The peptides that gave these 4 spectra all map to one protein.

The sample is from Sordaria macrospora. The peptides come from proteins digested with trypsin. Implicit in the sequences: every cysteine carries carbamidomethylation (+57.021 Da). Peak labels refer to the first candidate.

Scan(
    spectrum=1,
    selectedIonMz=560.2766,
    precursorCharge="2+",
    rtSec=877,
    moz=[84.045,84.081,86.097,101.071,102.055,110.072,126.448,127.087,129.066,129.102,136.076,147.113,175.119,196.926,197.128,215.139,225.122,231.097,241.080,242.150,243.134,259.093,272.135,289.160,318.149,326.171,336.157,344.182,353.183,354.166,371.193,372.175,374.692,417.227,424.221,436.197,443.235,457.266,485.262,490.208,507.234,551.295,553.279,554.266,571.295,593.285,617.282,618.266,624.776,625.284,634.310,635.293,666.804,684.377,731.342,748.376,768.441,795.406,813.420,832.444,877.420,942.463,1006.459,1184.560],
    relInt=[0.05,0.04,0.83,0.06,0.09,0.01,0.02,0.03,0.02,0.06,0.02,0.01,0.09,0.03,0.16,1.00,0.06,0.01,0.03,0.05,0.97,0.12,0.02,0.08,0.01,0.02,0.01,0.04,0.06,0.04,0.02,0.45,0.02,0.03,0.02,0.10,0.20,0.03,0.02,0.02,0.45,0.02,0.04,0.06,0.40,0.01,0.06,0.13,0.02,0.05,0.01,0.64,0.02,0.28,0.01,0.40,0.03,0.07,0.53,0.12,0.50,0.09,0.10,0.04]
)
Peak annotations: y1 +R 175.12; y2 +N 289.16; y3 +M[Oxidation] 436.20; y4 +A 507.23; y5 +Q 635.29; y5²⁺ 318.15; y6 +I 748.38; y6²⁺ 374.69; y7 +E 877.42; y8 +E 1006.46; b2 +LE 243.13; b3 +E 372.18; b4 +I 485.26; y2-NH3 272.14; y4-CH4SO 443.24; y4-NH3 490.21; y5-CH4SO 571.30; y5-NH3 618.27; y6-CH4SO 684.38; y7-CH4SO 813.42; y8-CH4SO 942.46; b2-H2O 225.12; b3-H2O 354.17; a2 215.14; a3 344.18; a4 457.27; internal-EE-CO 231.10; internal-EE-H2O 241.08; internal-IQ 242.15; internal-EE 259.09; internal-EIQ-H2O 353.18; internal-EIQ 371.19; imm(E-H2O) 84.05; imm(L/I) 86.10; imm(Q) 101.07; imm(E) 102.06
Interpretation: LEEIQAM[Oxidation]NR - 0.99

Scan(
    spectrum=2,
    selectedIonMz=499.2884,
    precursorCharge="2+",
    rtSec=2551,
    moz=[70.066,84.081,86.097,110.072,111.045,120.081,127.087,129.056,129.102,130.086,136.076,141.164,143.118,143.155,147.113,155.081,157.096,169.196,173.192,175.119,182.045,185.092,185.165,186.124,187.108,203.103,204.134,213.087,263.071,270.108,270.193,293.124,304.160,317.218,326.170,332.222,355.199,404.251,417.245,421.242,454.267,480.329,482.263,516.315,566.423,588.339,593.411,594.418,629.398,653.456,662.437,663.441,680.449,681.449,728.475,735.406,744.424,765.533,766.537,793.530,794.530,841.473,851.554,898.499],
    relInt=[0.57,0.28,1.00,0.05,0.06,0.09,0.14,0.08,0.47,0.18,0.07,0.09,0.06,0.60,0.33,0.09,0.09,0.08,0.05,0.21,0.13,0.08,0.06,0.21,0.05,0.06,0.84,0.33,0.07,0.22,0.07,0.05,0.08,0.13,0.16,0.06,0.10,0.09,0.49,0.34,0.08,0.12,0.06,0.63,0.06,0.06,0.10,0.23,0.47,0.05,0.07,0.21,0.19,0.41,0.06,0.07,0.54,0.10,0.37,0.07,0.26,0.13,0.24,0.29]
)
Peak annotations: y1 +R 175.12; y2 +E 304.16; y3 +I 417.25; y4 +V 516.32; y5 +L 629.40; y6 +D 744.42; y7 +P 841.47; y7²⁺ 421.24; y8 +G 898.50; b2 +VG 157.10; b5 +PDL 482.26; a2 129.10; a5 454.27; internal-GP-CO 127.09; internal-GP 155.08; internal-PD-CO 185.09; internal-PD 213.09; internal-GPD 270.11; internal-PDL 326.17; imm(P) 70.07; imm(L/I) 86.10
Interpretation: VGPDLVIER - 0.99
Likely interfering peptide: RIPLLSIGK (2+, m/z 498.83): y1 147.11; y2 204.13; b2 270.19; y3 317.22; y4 404.25; b4 480.33; b5 593.41; b6 680.45; b7 793.53

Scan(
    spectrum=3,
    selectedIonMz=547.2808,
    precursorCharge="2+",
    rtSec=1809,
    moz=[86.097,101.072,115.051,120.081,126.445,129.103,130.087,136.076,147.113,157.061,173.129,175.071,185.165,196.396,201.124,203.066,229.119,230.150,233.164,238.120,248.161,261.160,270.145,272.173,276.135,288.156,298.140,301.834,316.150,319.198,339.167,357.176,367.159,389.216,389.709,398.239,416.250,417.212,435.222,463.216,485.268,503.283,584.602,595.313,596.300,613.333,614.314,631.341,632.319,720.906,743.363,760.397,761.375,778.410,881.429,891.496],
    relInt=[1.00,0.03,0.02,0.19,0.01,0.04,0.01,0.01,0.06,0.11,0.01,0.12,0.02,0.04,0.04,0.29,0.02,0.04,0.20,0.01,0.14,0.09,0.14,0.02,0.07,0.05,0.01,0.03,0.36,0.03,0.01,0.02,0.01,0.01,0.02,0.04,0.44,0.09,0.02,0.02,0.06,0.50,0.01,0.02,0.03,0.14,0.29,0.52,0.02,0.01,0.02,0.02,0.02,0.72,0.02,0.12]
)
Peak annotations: y1 +K 147.11; y2 +T 248.16; y3 +A 319.20; y4 +P 416.25; y5 +S 503.28; y6 +Q 631.34; y7 +F 778.41; y7²⁺ 389.71; y8 +L 891.50; b2 +SD 203.07; b3 +L 316.15; b4 +F 463.22; y1-H2O 129.10; y1-NH3 130.09; y2-H2O 230.15; y4-H2O 398.24; y5-H2O 485.27; y6-H2O 613.33; y6-NH3 614.31; y7-H2O 760.40; b3-H2O 298.14; a2 175.07; a3 288.16; a4 435.22; internal-DL-CO 201.12; internal-DL 229.12; internal-LF-CO 233.16; internal-LF 261.16; internal-PAT 270.15; internal-FQ 276.14; internal-SPAT 357.18; internal-LFQ 389.22; imm(L/I) 86.10; imm(Q) 101.07; imm(F) 120.08
Interpretation: SDLFQSPATK - 0.99

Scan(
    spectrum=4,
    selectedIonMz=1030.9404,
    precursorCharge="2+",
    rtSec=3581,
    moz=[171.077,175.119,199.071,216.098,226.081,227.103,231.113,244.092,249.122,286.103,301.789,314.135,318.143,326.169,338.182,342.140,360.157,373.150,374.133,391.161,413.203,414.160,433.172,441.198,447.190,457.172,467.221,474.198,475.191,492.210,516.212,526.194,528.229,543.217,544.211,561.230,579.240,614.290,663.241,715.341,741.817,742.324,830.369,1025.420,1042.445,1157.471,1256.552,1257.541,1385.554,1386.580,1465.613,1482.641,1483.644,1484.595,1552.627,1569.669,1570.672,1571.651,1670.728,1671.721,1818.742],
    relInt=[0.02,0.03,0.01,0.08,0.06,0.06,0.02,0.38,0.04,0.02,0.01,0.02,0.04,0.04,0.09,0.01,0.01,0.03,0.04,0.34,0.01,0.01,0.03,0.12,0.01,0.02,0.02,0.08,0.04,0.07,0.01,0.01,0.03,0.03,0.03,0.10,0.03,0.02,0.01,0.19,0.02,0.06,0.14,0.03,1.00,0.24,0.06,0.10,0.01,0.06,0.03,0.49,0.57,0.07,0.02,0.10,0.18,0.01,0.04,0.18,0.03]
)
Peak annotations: y1 +R 175.12; y2 +Y 338.18; y3 +E 467.22; y4 +F 614.29; y5 +T 715.34; y6 +D 830.37; y8 +PD 1042.45; y9 +D 1157.47; y10 +V 1256.55; y12 +PE 1482.64; y12²⁺ 741.82; y13 +S 1569.67; y14 +T 1670.73; b2 +NE 244.09; b3 +F 391.16; b4 +T 492.21; b5 +S 579.24; y8-NH3 1025.42; y12-NH3 1465.61; y13-NH3 1552.63; b2-H2O 226.08; b3-H2O 373.15; b3-NH3 374.13; b4-H2O 474.20; b5-H2O 561.23; a2 216.10; internal-PE 227.10; internal-FT-H2O 231.11; internal-FT 249.12; internal-SPE 314.14; internal-PEV 326.17; internal-SPEV 413.20; internal-PEVD 441.20; y12+i 1483.64; y13+i 1570.67
Interpretation: NEFTSPEVDPDDTFEYR - 0.99

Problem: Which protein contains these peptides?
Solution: Peptidase S59 domain-containing protein (SMACR_03414, A0A8S8ZGR2).